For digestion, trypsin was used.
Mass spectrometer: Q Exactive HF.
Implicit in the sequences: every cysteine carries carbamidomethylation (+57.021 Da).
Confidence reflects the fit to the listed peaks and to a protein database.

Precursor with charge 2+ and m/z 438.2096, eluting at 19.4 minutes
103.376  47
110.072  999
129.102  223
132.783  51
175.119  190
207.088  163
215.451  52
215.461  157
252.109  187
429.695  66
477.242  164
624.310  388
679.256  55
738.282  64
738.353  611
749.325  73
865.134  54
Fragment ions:
H immonium 110.072
y1 175.119
b2 252.109
precursor-NH3++ 429.695
y4 477.242
y5 624.310
y6 738.353
Top hit: HNFSSQR
Match probability: 99%
Other candidates: none found
Mods: none; Formula: C36H54N14O12; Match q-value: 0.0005; Observed mass: 874.405 Da; Residues the ladder does not order: S4-Q6